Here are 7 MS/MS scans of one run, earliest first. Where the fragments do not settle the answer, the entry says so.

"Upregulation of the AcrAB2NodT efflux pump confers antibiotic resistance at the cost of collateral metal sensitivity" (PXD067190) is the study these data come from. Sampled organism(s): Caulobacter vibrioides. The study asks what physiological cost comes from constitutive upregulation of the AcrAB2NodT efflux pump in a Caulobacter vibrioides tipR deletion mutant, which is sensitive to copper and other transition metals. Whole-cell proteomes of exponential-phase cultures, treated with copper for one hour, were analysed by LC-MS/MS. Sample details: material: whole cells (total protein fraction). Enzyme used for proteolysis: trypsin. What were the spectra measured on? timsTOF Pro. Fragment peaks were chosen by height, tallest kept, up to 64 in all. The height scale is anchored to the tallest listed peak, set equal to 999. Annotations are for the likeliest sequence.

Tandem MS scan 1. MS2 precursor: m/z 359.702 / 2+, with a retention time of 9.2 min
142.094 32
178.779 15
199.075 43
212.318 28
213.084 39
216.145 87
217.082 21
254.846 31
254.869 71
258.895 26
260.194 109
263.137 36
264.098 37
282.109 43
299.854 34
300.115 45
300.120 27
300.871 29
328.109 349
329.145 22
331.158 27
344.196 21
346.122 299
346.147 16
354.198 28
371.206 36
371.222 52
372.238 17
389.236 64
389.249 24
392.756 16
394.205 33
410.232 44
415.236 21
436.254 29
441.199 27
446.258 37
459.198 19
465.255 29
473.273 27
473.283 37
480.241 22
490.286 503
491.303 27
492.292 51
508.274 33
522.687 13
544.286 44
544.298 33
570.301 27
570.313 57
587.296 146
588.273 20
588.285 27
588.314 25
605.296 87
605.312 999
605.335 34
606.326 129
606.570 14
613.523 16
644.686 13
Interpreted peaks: 490.286 y5 | 587.296 y6-H2O | 605.312 y6
Best candidate: LDSLLSA 55%

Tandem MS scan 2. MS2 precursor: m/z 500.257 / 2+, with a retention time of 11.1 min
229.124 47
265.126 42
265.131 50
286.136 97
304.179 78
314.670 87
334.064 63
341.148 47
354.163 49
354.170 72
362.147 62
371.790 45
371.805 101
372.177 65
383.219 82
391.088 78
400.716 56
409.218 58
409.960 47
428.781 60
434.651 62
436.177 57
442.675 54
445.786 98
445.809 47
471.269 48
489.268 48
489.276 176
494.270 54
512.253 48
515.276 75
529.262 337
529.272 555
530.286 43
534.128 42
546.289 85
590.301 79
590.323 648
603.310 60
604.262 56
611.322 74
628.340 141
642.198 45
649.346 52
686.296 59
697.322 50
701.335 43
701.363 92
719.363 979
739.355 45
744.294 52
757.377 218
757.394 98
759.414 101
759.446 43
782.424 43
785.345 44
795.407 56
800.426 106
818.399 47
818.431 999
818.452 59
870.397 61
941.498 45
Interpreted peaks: 314.670 y5(2+) | 354.163 b3-H2O | 372.177 b3 | 512.253 y4-NH3 | 529.272 y4 | 611.322 y5-NH3 | 628.340 y5 | 757.377 y6
Best candidate: EIEVPEQR 90%
Elemental formula: C42H70N12O16
Bond coverage: 3 of 7

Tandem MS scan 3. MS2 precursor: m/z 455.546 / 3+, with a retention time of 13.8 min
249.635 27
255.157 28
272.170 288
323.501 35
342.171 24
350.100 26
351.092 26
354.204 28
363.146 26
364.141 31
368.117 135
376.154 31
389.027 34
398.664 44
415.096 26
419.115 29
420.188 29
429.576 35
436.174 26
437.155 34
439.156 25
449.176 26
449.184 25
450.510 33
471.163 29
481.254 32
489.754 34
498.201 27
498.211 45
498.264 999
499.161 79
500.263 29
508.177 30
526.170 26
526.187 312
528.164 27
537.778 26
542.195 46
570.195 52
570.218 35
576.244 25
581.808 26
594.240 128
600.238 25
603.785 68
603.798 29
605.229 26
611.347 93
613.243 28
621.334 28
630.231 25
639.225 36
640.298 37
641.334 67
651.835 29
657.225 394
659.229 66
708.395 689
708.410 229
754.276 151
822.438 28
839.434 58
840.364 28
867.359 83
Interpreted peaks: 249.635 y4(2+) | 272.170 y2 | 368.117 internal DDH | 439.156 internal ADDH | 498.264 y4 | 499.161 internal DDHM | 508.177 b5-H2O | 526.187 b5 | 603.785 y10(2+) | 611.347 y5 | 657.225 b6 | 708.395 y6 | 754.276 b7 | 839.434 y7 | 867.359 b8
Best candidate: SADDHMPLPEPR 99%
Elemental formula: C57H89N17O20S
Bond coverage: 6 of 11

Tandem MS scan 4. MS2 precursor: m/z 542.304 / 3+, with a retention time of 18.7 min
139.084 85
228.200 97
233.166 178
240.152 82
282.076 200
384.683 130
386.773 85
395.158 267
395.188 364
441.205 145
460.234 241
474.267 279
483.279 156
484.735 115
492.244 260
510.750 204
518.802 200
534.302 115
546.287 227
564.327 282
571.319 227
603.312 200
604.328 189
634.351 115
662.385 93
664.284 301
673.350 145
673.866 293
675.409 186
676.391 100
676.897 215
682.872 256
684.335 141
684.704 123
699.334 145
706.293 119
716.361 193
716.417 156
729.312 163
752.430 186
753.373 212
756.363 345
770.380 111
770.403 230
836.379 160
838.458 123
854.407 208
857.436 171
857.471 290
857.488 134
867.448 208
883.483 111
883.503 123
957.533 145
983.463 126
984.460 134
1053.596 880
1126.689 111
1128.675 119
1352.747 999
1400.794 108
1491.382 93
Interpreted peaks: 233.166 a2 | 474.267 y4 | 518.802 b10-H2O(2+) | 571.319 y5 | 634.351 y12(2+) | 673.866 y13-H2O(2+) | 682.872 y13(2+) | 857.488 y8 | 1053.596 y10
Best candidate: IFPDVPVTGKPAEVR 90%
Elemental formula: C75H121N19O21
Bond coverage: 6 of 14

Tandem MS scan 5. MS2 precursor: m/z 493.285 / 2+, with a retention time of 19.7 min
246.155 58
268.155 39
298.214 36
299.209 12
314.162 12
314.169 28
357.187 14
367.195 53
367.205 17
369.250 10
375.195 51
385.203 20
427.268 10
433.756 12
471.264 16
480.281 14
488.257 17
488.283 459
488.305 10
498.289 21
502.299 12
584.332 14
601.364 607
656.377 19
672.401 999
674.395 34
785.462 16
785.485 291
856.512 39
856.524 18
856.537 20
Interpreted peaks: 246.155 y2 | 314.169 b3 | 357.187 y3-H2O | 367.195 b4-H2O | 369.250 internal AIAI | 375.195 y3 | 385.203 b4 | 480.281 b5-H2O | 488.283 y4 | 498.289 b5 | 584.332 y5-NH3 | 601.364 y5 | 672.401 y6 | 785.485 y7 | 856.524 y8
Best candidate: EAIAILEAR 99%
Elemental formula: C43H76N12O14
Bond coverage: 7 of 8

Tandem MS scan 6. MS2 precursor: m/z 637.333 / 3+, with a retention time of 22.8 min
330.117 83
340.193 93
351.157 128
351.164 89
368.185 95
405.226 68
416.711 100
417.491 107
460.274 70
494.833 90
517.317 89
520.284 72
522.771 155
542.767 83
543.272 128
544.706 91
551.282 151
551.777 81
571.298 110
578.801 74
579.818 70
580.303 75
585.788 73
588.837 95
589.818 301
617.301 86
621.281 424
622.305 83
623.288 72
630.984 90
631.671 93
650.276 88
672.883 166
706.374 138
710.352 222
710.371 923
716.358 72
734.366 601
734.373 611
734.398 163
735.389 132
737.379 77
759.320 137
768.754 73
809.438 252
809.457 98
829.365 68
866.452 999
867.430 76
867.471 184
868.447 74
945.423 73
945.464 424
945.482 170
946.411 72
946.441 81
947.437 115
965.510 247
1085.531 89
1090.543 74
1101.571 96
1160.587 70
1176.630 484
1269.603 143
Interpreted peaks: 405.226 y7(2+) | 460.274 y4 | 522.771 b9(2+) | 542.767 b10-NH3(2+) | 551.282 b10(2+) | 579.818 y11-H2O(2+) | 580.303 y11-NH3(2+) | 621.281 b5 | 631.671 precursor-NH3(3+) | 706.374 a6 | 710.371 y6 | 716.358 b6-H2O | 734.373 b6 | 809.438 y7 | 866.452 y8 | 945.464 b8 | 1101.571 b10 | 1176.630 y11
Best candidate: KYDDVLPNVGVSYELAK 90%
Elemental formula: C87H136N20O28
Bond coverage: 7 of 16

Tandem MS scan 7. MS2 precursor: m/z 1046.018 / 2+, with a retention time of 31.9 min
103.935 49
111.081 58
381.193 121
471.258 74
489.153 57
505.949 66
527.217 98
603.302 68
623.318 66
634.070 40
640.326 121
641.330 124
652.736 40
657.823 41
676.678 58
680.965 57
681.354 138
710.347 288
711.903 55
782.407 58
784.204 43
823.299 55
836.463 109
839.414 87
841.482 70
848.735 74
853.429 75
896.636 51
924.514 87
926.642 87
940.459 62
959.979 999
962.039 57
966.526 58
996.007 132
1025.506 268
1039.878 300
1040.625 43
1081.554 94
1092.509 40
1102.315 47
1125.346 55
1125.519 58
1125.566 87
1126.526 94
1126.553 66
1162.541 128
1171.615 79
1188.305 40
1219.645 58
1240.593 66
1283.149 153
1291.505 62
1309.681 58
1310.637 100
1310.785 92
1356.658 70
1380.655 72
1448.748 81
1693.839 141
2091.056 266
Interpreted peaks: 640.326 b7 | 782.407 b9 | 853.429 b10 | 959.979 y20(2+) | 966.526 b11 | 1081.554 b12 | 1125.519 y11 | 1693.839 y17
Best candidate: TAPGAELAAAIDATFGGMDALK 90%
Elemental formula: C91H147N23O31S
Bond coverage: 7 of 21